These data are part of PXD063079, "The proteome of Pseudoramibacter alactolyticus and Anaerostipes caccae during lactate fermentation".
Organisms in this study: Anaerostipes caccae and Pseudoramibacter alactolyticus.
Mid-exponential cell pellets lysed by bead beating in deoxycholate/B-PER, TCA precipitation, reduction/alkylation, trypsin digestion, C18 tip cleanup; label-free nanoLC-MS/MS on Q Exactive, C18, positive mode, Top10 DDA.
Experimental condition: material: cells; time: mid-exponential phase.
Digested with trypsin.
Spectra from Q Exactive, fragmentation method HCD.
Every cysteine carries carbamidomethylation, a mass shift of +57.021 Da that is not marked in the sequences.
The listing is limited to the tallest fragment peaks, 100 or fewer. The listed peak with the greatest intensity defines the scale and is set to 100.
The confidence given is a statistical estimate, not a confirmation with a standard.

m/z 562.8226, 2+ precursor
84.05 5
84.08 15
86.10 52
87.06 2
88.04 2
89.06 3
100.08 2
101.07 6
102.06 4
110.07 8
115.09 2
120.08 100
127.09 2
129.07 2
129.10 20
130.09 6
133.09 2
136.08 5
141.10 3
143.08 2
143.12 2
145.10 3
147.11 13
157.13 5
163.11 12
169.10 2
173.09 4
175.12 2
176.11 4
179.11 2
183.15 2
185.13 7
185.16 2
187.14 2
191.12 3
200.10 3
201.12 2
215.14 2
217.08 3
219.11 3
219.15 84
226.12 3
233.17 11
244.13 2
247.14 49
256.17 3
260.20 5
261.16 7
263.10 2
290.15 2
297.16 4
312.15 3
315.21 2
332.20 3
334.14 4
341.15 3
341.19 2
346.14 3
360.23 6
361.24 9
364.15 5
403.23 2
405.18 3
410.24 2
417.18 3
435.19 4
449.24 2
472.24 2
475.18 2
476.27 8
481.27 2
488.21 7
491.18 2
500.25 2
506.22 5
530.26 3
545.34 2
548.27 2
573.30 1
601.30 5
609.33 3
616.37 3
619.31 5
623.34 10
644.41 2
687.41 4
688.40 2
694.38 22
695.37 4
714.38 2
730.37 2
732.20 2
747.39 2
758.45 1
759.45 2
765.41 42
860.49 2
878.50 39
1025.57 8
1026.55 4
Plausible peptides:
#1 VFLAAFDTIK [99%]
Modifications: none | Theoretical neutral mass: 1123.6277 Da | Mass error: +2.6 ppm | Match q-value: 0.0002 | Source protein: Cytidylate kinase (ANACAC_01462, B0MD19) | Protein positions: 108-117 | Organism: Anaerostipes caccae
Marked peaks:
  84.08 imm(K-NH3)
  86.10 imm(L/I)
  88.04 imm(D)
  115.09 internal AA-CO
  120.08 imm(F)
  129.10 y1-H2O
  130.09 y1-NH3
  143.08 internal AA
  147.11 y1
  157.13 internal LA-CO
  185.13 internal LA
  187.14 internal TI-CO
  191.12 internal AF-CO
  215.14 internal TI
  217.08 internal DT
  219.11 internal AF
  219.15 a2
  233.17 internal FL-CO
  247.14 b2
  256.17 internal LAA
  260.20 y2
  261.16 internal FL
  263.10 internal FD
  290.15 internal AAF
  332.20 internal FLA
  334.14 internal AFD
  346.14 internal FDT-H2O
  360.23 b3
  361.24 y3
  364.15 internal FDT
  403.23 internal FLAA
  405.18 internal AAFD
  435.19 internal AFDT
  476.27 y4
  623.34 y5
  694.38 y6
  765.41 y7
  860.49 y8-H2O
  878.50 y8
  1025.57 y9